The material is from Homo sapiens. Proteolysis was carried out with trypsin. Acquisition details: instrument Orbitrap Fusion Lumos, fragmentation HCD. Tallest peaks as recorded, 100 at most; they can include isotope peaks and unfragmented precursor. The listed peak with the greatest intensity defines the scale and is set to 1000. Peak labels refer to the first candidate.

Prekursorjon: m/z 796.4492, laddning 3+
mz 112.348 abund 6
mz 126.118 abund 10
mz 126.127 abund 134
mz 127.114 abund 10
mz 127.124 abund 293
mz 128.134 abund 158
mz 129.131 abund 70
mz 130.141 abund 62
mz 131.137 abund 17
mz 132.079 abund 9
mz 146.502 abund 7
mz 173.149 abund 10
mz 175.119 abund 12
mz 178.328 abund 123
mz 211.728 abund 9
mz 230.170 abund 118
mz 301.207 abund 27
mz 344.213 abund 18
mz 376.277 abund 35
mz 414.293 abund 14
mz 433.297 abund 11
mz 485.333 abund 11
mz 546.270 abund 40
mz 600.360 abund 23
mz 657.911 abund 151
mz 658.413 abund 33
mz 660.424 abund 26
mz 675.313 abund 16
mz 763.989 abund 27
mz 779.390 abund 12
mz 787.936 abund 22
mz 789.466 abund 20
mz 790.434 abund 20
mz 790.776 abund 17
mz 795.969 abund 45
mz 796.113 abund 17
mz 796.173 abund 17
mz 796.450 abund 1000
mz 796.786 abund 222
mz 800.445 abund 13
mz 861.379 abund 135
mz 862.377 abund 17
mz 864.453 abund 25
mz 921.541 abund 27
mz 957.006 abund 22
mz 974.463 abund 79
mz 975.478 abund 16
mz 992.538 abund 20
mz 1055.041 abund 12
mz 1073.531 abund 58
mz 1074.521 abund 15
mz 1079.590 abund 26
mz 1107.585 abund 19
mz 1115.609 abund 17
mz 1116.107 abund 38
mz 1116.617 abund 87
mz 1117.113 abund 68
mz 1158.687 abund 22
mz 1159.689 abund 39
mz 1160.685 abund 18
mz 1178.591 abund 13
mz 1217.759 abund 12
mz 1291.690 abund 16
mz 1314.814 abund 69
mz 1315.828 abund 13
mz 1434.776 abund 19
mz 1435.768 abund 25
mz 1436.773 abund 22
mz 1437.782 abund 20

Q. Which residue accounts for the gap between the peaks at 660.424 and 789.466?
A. Subtraction gives 129.042, which matches the residue mass of glutamate (E) (129.043).

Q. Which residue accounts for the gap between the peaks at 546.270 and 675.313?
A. The interval measures 129.043 and matches glutamate (E), residue mass 129.043.

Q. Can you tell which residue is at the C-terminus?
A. That is lysine (K).

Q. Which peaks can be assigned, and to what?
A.
reporter 126.118
reporter 126.127
reporter 127.124
reporter 128.134
reporter 129.131
reporter 130.141
reporter 131.137
whole tag 230.170
b1 344.213
y1 376.277
b3 546.270
y8 2+ 657.911
y8 2+ isotope 658.413
y4 660.424
b4 675.313
y10 2+ 763.989
y5 789.466
precursor 3+ 796.450
precursor 3+ isotope 796.786
b6 861.379
b6 isotope 862.377
y13 2+ 921.541
b14 2+ 957.006
b7 974.463
b8 1073.531
y7 1217.759
y8 1314.814
y8 isotope 1315.828

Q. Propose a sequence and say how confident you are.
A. {"(tmt)-NSDEADLVPAK(tmt)EANVK(tmt)": 0.99}

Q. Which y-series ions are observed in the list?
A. y1, y4, y5, y7, y8, y10 and y13.

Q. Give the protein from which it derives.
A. Chromobox protein homolog 1 (CBX1, P83916), residues 140 to 155.